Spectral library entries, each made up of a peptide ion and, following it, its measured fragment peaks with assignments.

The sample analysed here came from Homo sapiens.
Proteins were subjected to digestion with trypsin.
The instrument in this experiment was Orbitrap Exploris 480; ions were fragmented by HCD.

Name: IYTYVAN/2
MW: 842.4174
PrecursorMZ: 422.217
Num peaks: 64
101.071 5
110.071 3
116.034 3 y1-NH3
120.081 14
129.102 5
133.061 100 y1
136.076 21 immonium Y
143.118 2 int. VA-CO
147.113 2
158.092 2
169.060 2
171.113 3 int. VA
173.128 2
175.119 7
186.088 4 y2-H2O
187.071 18 y2-NH3
204.098 18 y2
226.364 26
235.145 4 int. YV-CO
237.125 7 int. YT-CO
247.107 4 int. YT-H2O
249.160 12 a2
261.160 2
263.140 6 int. YV
265.119 19 int. YT
267.117 18
267.149 2
277.155 11 b2
285.157 4 y3-H2O
289.156 2
293.114 3
303.168 2 y3
305.160 2
322.188 9
331.202 2
334.176 6 int. YVA
346.176 2 int. TYV-H2O
360.192 14 b3-H2O
364.187 12 int. TYV
378.203 13 b3
399.168 2
410.171 10 int. YTY-H2O
417.211 3
428.183 4 int. YTY
431.228 2
432.247 2
435.224 4 int. TYVA
459.259 2
469.257 23
477.270 2
482.227 2
495.261 4
496.251 2
499.258 3
503.285 2
513.273 3 a4
523.255 8 b4-H2O
527.250 5 int. YTYV
541.269 3 b4
580.278 2
582.339 13
622.323 2 b5-H2O
646.364 2
683.315 4
Conf.: fairly confident, 95%

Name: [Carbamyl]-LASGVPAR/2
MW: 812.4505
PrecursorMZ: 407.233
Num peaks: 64
86.097 93 immonium L/I
89.060 3
101.071 4
102.055 4
103.039 3
110.071 7
115.087 3
120.081 7
129.102 100 a1
130.087 4
136.076 3
147.113 11
156.065 4
157.097 75 b1
157.133 20
159.077 3 int. AS
172.108 3
175.119 13 y1
183.113 6
185.129 17
187.144 2
197.129 2 int. VP
198.125 2
199.180 3
201.125 4
225.100 3
226.119 6 int. SGV-H2O
226.351 12
226.380 8
228.135 27 b2
244.131 2 int. SGV
244.166 10
248.161 3
251.069 6
284.664 3 y6-H2O++
287.172 3 a3
294.119 7
297.155 3 b3-H2O
308.090 4
313.188 2
315.166 3 b3
320.183 10 y7-H2O++
326.183 15 y3-NH3
337.151 5
343.210 47 y3
354.178 7 b4-H2O
355.204 3
376.726 6
389.173 7
399.222 3
442.279 9 y4
454.232 3
499.300 37 y5
568.321 3 y6-H2O
586.332 99 y6
589.359 6
596.316 4
639.359 12
640.372 4
657.369 84 y7
666.336 2
699.381 2
700.389 5
717.420 6
Conf.: fairly confident, 90%